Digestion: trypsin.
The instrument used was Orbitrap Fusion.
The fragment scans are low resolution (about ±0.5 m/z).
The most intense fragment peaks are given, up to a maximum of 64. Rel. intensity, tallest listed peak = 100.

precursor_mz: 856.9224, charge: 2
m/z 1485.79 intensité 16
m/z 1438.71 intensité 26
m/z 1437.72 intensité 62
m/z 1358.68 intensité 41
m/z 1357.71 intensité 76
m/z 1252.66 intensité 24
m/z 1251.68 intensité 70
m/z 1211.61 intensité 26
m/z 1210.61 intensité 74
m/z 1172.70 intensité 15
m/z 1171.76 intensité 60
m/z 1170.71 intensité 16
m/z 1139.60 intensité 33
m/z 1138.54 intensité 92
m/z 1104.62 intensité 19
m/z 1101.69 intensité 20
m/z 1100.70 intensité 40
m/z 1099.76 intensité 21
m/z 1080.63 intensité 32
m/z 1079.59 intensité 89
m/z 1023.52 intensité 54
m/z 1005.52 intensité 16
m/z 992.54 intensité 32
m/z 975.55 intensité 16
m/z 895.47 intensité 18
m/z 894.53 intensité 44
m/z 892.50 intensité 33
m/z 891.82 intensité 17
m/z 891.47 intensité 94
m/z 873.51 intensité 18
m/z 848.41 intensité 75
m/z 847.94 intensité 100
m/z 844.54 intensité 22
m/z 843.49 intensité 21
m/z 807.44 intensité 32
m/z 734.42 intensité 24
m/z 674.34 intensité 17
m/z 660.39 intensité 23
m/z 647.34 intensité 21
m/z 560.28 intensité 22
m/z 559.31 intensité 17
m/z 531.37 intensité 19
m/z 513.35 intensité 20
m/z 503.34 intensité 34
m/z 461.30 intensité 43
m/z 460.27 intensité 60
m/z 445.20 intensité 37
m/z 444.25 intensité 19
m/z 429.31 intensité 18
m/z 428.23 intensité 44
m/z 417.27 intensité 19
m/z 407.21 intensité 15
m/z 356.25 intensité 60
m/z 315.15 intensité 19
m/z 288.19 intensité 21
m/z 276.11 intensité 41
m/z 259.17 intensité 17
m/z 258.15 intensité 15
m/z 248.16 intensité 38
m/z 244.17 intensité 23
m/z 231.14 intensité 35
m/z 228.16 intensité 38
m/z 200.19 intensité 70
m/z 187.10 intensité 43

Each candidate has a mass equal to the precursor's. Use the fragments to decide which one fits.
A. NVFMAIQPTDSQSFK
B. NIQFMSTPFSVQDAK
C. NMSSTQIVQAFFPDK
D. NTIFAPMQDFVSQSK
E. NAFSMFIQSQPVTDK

B, i.e. NIQFMSTPFSVQDAK.

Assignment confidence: very strong, 99%
Peak identities: 461.30 = y4, 560.28 = y5, 647.34 = y6, 891.47 = y8, 992.54 = y9, 1079.59 = y10, 1210.61 = y11, 1357.71 = y12, 1485.79 = y13, 228.16 = b2, 356.25 = b3, 503.34 = b4, 1252.66 = b11, 315.15 = y3-H2O, 444.25 = y4-NH3, 873.51 = y8-H2O, 975.55 = y9-NH3, 531.37 = y10-H2O^2+, 734.42 = y13-H2O^2+, 200.19 = a2, 847.94 = p-H2O^2+, 1080.63 = y10 isotope, 1211.61 = y11 isotope, 1358.68 = y12 isotope